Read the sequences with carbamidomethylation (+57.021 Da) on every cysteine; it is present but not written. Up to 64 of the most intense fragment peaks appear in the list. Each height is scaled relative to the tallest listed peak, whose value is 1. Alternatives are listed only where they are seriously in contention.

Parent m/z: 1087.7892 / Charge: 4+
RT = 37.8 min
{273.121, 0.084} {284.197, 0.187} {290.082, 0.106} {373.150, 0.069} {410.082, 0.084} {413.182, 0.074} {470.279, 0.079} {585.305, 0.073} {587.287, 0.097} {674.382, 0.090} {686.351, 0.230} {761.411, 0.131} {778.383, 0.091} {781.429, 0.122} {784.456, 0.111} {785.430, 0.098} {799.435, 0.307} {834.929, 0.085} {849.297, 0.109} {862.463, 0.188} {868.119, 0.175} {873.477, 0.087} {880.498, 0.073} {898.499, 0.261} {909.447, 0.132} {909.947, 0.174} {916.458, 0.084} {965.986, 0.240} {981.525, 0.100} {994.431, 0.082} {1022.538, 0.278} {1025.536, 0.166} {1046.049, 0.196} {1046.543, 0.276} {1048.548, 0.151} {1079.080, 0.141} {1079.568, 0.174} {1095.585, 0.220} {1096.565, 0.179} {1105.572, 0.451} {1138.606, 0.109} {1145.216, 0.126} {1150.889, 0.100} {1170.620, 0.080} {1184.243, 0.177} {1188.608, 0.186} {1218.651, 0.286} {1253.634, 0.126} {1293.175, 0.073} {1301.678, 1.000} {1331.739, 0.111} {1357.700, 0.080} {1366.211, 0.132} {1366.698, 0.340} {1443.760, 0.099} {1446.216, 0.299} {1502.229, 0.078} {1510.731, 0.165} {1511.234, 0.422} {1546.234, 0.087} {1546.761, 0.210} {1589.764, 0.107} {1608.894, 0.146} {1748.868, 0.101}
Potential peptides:
1) LVAWDTLVSGQSAECEPEWVESEHPLFILYTSGSTGKPK	0.90
Modifications: only the fixed ones | Formula: C196H295N47O63S | Calculated mass: 4347.1046 Da | Precursor error: +5.3 ppm | Matched intensity: 59% | Bond coverage: 23 of 38 | Source protein: Acetyl-coenzyme A synthetase (acsA, A0AAE6FYK7) | Protein's organism: Myxococcus xanthus | Residues whose order the peaks leave open: L1-A3, S9-Q11, P17-E18, S22-E23, P25-I28, G33-K39
Peak annotations:
{273.121, 0.084}[SGQ internal] {284.197, 0.187}[b3] {290.082, 0.106}[EC internal] {373.150, 0.069}[AWD internal] {410.082, 0.084}[unknown] {413.182, 0.074}[PEW internal] {470.279, 0.079}[b4] {585.305, 0.073}[b5] {587.287, 0.097}[unknown] {674.382, 0.090}[y7] {686.351, 0.230}[b6] {761.411, 0.131}[y8] {778.383, 0.091}[unknown] {781.429, 0.122}[b7-H2O] {784.456, 0.111}[unknown] {785.430, 0.098}[unknown] {799.435, 0.307}[b7] {834.929, 0.085}[unknown] {849.297, 0.109}[unknown] {862.463, 0.188}[y9] {868.119, 0.175}[y23³⁺] {873.477, 0.087}[y16²⁺] {880.498, 0.073}[b8-H2O] {898.499, 0.261}[b8] {909.447, 0.132}[unknown] {909.947, 0.174}[unknown] {916.458, 0.084}[unknown] {965.986, 0.240}[unknown] {981.525, 0.100}[y18²⁺] {994.431, 0.082}[unknown] {1022.538, 0.278}[unknown] {1025.536, 0.166}[y10] {1046.049, 0.196}[y19²⁺] {1046.543, 0.276}[y19²⁺ isotope] {1048.548, 0.151}[unknown] {1079.080, 0.141}[unknown] {1079.568, 0.174}[unknown] {1095.585, 0.220}[y20²⁺] {1096.565, 0.179}[unknown] {1105.572, 0.451}[unknown] {1138.606, 0.109}[y11] {1145.216, 0.126}[unknown] {1150.889, 0.100}[y31³⁺] {1170.620, 0.080}[b11] {1184.243, 0.177}[unknown] {1188.608, 0.186}[y21²⁺] {1218.651, 0.286}[unknown] {1253.634, 0.126}[unknown] {1293.175, 0.073}[y23-NH3²⁺] {1301.678, 1.000}[y23²⁺] {1331.739, 0.111}[unknown] {1357.700, 0.080}[unknown] {1366.211, 0.132}[y24²⁺] {1366.698, 0.340}[unknown] {1443.760, 0.099}[unknown] {1446.216, 0.299}[y25²⁺] {1502.229, 0.078}[y26-NH3²⁺] {1510.731, 0.165}[y26²⁺] {1511.234, 0.422}[y26²⁺ isotope] {1546.234, 0.087}[y27²⁺] {1546.761, 0.210}[unknown] {1589.764, 0.107}[y28²⁺] {1608.894, 0.146}[y15] {1748.868, 0.101}[unknown]

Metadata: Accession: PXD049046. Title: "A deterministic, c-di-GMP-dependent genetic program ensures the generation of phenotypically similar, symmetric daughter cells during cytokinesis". The biological material was derived from Myxococcus xanthus. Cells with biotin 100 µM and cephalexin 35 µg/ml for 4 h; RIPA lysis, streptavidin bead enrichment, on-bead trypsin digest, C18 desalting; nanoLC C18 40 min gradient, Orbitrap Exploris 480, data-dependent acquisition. Recorded for this sample: material: cells; treatment: biotin 100 µM and cephalexin 35 µg/ml; time: 4 h; medium: 1% CTT liquid medium; extract: streptavidin enrichment of biotinylated proteins, on-bead tryptic digest. Digestion was done with trypsin. Spectra were recorded on Orbitrap Exploris 480 using HCD fragmentation.